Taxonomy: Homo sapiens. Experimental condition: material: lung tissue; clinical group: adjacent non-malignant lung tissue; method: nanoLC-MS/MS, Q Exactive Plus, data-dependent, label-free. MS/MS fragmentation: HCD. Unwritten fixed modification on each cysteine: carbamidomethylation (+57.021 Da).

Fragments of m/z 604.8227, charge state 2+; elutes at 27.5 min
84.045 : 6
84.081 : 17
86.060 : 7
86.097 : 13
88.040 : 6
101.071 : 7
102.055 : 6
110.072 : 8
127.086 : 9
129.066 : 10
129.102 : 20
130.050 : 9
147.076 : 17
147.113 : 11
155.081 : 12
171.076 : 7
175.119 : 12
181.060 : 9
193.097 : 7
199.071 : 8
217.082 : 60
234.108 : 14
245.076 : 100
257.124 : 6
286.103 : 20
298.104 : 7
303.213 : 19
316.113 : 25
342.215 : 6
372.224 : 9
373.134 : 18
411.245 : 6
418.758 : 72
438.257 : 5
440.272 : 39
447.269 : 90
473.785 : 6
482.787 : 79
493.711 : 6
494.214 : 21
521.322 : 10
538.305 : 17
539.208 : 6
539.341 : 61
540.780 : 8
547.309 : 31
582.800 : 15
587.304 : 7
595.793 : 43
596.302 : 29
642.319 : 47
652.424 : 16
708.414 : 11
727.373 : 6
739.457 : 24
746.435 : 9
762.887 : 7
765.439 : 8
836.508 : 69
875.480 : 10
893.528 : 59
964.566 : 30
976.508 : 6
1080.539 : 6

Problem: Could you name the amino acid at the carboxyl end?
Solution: That is lysine (K).

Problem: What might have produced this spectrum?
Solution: DEAGPSIVHRK
Assignment confidence: firm

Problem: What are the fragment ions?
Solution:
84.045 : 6 immonium E-H2O
84.081 : 17 immonium K-NH3
86.060 : 7 n/a
86.097 : 13 immonium L/I
88.040 : 6 a1
101.071 : 7 int AG-CO
102.055 : 6 immonium E
110.072 : 8 immonium H
127.086 : 9 int GP-CO
129.066 : 10 int AG
129.102 : 20 y1-H2O
130.050 : 9 n/a
147.076 : 17 n/a
147.113 : 11 y1
155.081 : 12 int GP
171.076 : 7 n/a
175.119 : 12 n/a
181.060 : 9 n/a
193.097 : 7 n/a
199.071 : 8 n/a
217.082 : 60 a2
234.108 : 14 n/a
245.076 : 100 b2
257.124 : 6 n/a
286.103 : 20 n/a
298.104 : 7 b3-H2O
303.213 : 19 y2
316.113 : 25 b3
342.215 : 6 n/a
372.224 : 9 n/a
373.134 : 18 b4
411.245 : 6 n/a
418.758 : 72 y7^2+
438.257 : 5 n/a
440.272 : 39 y3
447.269 : 90 y8^2+
473.785 : 6 y9-H2O^2+
482.787 : 79 y9^2+
493.711 : 6 n/a
494.214 : 21 n/a
521.322 : 10 n/a
538.305 : 17 y10-H2O^2+
539.208 : 6 b6-H2O
539.341 : 61 y4
540.780 : 8 n/a
547.309 : 31 y10^2+
582.800 : 15 n/a
587.304 : 7 n/a
595.793 : 43 n/a
596.302 : 29 p-NH3^2+
642.319 : 47 n/a
652.424 : 16 y5
708.414 : 11 n/a
727.373 : 6 n/a
739.457 : 24 y6
746.435 : 9 n/a
762.887 : 7 n/a
765.439 : 8 n/a
836.508 : 69 y7
875.480 : 10 n/a
893.528 : 59 y8
964.566 : 30 y9
976.508 : 6 n/a
1080.539 : 6 n/a